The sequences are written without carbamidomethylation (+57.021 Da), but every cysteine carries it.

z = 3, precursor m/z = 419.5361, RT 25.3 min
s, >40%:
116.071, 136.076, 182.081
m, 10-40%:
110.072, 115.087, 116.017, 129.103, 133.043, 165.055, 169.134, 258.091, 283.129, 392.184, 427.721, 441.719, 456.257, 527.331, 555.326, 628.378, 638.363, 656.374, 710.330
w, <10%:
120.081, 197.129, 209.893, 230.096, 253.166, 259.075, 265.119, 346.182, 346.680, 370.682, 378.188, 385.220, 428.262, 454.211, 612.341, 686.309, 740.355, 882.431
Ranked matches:
1. KHYPCPVVCP (confidence 90%)
Modified residues: only the fixed ones
Theoretical neutral mass: 1255.5842 Da
Precursor error: +1.8 ppm
Explained intensity: 38%
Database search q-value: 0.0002
Measured neutral mass: 1255.586 Da
Order taken from the database: K1-C5, V8-C9
Marked peaks:
- 110.072: Imm-H
- 116.071: y1
- 133.043: Imm-C(cam)
- 136.076: Imm-Y
- 258.091: y2-H2O
- 392.184: b6++
- 441.719: b7++
- 454.211: int PCPV
- 686.309: b5
- 882.431: b7

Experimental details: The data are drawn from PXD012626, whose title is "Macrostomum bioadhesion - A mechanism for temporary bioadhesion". Organism of origin: Macrostomum lignano. Sample details: strain: DV1; material: tail tissue; extract: deglycosylated. Enzymatic digestion was performed using Lys-N. Mass spectrometer: Q Exactive. Fragmentation method: HCD.